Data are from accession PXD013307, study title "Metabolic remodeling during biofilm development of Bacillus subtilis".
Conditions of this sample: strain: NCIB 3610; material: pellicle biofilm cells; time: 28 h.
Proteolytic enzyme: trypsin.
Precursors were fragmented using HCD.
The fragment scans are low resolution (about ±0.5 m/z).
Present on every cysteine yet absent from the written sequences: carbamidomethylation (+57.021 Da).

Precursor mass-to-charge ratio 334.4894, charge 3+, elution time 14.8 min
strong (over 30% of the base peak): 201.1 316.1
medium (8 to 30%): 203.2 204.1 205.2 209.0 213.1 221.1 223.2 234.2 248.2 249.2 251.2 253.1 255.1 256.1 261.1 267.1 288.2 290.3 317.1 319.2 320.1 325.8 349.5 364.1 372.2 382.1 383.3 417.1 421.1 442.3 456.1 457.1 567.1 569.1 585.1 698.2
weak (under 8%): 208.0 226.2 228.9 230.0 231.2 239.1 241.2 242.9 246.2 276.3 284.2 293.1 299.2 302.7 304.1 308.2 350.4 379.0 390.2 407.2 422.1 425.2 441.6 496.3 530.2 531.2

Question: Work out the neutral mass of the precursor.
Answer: Evaluating 3 × (m/z − 1.00728) gives 1000.446 Da.

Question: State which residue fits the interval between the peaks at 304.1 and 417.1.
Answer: gap=113.0; residue=leucine or isoleucine (L/I); residue mass=113.1

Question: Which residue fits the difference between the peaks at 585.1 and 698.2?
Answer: The residue mass of leucine or isoleucine (L/I) is 113.1, which matches the gap of 113.1.

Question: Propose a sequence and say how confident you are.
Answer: TSDIEHDGK
Confidence in the match: 99%
Runners-up: nothing close

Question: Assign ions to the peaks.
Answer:
204.1,y2
209.0,b4 2+
293.1,y5 2+
304.1,b3
319.2,y3
407.2,y7 2+
417.1,b4
456.1,y4
457.1,y4 M+1
585.1,y5
698.2,y6

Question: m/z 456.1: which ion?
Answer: The peak at m/z 456.1 comes from y4, that is, the last 4 residues (HDGK), charge 1+.

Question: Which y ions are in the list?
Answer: y2, y3, y4, y5, y6 and y7.